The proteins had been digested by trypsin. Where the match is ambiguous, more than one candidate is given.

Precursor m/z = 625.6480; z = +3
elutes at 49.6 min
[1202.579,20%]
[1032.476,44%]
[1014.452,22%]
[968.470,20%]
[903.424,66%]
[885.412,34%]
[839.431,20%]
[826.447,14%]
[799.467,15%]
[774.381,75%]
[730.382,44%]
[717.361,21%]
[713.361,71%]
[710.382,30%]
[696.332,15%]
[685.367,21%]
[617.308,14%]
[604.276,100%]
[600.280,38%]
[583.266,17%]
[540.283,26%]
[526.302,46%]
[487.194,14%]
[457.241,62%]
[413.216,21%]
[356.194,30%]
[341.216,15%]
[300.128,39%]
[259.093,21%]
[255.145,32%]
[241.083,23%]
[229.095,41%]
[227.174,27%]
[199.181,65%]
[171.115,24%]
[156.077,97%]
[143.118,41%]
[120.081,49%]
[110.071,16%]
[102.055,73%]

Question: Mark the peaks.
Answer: 102.055: imm(E); 110.071: imm(H); 120.081: imm(F); 156.077: y1; 199.181: a2; 227.174: b2; 229.095: internal-NN; 241.083: internal-EE-H2O; 255.145: y2; 259.093: internal-EE; 300.128: internal-NNA; 341.216: b3; 356.194: y3; 413.216: internal-INNA; 457.241: y4; 526.302: b5; 604.276: y5; 710.382: y7-CH4SO; 713.361: b7-NH3; 717.361: y6; 730.382: b7; 774.381: y7; 826.447: b8-NH3; 839.431: y8-CH4SO; 885.412: y8-H2O; 903.424: y8; 968.470: y9-CH4SO; 1014.452: y9-H2O; 1032.476: y9; 1202.579: y11

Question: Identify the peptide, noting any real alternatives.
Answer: IINNAFGIEEGLM(+15.99)TTVH (high)

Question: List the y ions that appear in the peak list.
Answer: y1, y2, y3, y4, y5, y6, y7, y8, y9 and y11.

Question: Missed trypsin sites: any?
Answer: There are none.

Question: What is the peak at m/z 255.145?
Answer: The signal at m/z 255.145 is annotated y2: the last 2 residues (VH), charge 1+.

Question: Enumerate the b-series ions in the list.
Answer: b2, b3, b5 and b7.